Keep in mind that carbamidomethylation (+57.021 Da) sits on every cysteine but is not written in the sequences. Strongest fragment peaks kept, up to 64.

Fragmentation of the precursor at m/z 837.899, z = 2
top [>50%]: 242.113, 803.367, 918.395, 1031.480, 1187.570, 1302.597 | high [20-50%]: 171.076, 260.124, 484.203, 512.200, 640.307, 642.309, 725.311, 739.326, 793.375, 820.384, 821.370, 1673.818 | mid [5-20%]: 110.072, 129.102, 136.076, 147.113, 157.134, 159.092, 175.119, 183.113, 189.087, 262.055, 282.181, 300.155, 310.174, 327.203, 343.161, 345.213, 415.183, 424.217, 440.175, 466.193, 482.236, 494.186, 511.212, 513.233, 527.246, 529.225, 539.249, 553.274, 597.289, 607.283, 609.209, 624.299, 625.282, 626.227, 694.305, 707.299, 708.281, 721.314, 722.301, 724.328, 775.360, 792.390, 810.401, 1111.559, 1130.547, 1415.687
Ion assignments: 175.119 [y1 +R], 482.236 [y4 +GSY], 553.274 [y5 +A], 640.307 [y6 +S], 803.367 [y7 +Y], 918.395 [y8 +D], 1031.480 [y9 +L], 1130.547 [y10 +V], 1187.570 [y11 +G], 1302.597 [y12 +D], 1415.687 [y13 +I], 189.087 [b2 +TS], 260.124 [b3 +A], 171.076 [b2-H2O], 242.113 [b3-H2O], 527.246 [b6-H2O], 300.155 [internal-AID], 136.076 [immonium Y]
Putative peptide: TSAIDGVLDYSAGSYR
Confidence: 99%
Modifications: none
Calculated mass: 1673.7897 Da
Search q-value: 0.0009

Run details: Cleavage enzyme: trypsin. These are deconvoluted peaks, so an ion of higher charge, the precursor included, can appear at its 1+ m/z.